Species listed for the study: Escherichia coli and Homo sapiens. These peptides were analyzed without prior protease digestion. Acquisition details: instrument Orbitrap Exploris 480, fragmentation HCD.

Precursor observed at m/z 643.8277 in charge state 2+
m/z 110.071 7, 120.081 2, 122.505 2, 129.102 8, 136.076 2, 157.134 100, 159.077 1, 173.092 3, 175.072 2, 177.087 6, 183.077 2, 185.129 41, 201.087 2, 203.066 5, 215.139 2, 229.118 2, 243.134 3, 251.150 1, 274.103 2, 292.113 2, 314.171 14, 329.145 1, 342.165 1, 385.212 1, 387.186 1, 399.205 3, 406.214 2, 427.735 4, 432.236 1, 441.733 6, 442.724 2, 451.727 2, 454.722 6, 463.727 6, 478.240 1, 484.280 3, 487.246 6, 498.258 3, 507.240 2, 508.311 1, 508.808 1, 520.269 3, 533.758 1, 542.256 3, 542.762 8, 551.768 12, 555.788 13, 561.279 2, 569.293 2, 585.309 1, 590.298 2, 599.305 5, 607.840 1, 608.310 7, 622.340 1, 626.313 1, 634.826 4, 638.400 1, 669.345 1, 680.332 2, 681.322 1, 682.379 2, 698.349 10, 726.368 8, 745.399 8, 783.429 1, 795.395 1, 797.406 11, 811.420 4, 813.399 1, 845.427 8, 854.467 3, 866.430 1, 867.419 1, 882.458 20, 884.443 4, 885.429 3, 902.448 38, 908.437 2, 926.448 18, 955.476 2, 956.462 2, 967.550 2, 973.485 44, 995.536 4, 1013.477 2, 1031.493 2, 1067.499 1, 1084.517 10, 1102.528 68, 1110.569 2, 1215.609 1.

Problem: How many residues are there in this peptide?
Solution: It has 12 residues.

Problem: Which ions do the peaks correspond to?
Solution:
177.087,y2+
292.113,y3+
542.256,y5+
845.427,y7+
902.448,y8+
451.727,y8++
973.485,y9+
487.246,y9++
1102.528,y10+
551.768,y10++
1215.609,y11+
608.310,y11++
185.129,b2+
314.171,b3+
385.212,b4+
745.399,b7+
882.458,b8+
441.733,b8++
995.536,b9+
1110.569,b10+
555.788,b10++
599.305,b11++
159.077,y2-H2O+
274.103,y3-H2O+
387.186,y4-H2O+
884.443,y8-H2O+
885.429,y8-NH3+
442.724,y8-H2O++
955.476,y9-H2O+
956.462,y9-NH3+
478.240,y9-H2O++
1084.517,y10-H2O+
542.762,y10-H2O++
590.298,b11-H2O++
157.134,a2+
854.467,a8+
967.550,a9+
634.826,parent-H2O++
173.092,int EA-CO
175.072,int DS-CO
183.077,int EA-H2O
201.087,int EA
203.066,int DS
215.139,int IE-CO
229.118,int ID
243.134,int IE
251.150,int HI
432.236,int AGFR
498.258,int GFRH
110.071,Imm-H
120.081,Imm-F

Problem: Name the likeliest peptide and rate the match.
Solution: {"AIEAGFRHIDSA": "confident, 99%"}